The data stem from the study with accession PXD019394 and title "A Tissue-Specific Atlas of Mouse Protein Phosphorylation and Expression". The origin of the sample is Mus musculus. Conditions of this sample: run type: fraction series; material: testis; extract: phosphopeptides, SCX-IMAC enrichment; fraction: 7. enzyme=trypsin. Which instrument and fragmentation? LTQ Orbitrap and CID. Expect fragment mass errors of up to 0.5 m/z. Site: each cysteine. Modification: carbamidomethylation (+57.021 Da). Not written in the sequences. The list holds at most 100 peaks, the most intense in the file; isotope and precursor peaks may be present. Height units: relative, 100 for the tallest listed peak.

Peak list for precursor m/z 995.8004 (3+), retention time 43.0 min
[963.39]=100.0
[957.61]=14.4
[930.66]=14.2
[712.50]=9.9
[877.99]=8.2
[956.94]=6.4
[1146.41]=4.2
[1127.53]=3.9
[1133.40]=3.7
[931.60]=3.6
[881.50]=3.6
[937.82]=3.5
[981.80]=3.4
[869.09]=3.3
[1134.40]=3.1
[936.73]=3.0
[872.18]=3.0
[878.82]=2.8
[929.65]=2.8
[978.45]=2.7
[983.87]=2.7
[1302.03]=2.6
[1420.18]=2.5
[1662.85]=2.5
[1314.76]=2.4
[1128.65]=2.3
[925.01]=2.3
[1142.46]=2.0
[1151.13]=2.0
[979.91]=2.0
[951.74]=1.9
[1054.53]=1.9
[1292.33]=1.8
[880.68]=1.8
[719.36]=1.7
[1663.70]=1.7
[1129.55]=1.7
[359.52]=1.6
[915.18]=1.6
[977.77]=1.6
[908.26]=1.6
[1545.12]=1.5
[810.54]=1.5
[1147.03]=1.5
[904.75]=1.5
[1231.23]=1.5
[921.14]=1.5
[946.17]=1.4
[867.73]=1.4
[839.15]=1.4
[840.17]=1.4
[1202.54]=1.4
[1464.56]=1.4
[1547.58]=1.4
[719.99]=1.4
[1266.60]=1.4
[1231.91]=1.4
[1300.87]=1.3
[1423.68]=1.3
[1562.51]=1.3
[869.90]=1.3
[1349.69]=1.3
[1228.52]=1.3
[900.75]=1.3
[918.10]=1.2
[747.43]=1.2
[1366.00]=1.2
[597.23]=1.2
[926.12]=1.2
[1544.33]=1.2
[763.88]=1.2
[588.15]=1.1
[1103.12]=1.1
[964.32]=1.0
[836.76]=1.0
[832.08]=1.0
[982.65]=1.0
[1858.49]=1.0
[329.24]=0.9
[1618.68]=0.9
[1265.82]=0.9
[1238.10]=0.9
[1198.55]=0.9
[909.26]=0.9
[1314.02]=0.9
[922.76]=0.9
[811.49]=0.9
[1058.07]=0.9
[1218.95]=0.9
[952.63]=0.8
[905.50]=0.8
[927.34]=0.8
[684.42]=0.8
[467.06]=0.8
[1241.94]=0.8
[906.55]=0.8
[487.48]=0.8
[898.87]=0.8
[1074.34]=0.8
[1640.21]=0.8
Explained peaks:
1127.53,y10
712.50,y13++
877.99,y16++
1146.41,y21++
1420.18,b27++
869.09,y16-H2O++
1133.40,b12-H3PO4
963.39,prec-H3PO4+++
1128.65,y10 iso1
1134.40,b12-H3PO4 iso1
ID: TGQAGS(ph)LSGS(ph)PKPFSPQAPTPIMTKPDK
Probability correct: 55%
Close rivals: T(ph)GQAGSLSGS(ph)PKPFSPQAPTPIMTKPDK (prob. 15%); TGQAGS(ph)LS(ph)GSPKPFSPQAPTPIMTKPDK (prob. 10%); TGQAGS(ph)LSGSPKPFS(ph)PQAPTPIMTKPDK (prob. 10%)
Protein: Protein kinase C binding protein 1 (Zmynd8, Q80Y82) | Protein positions: 505-532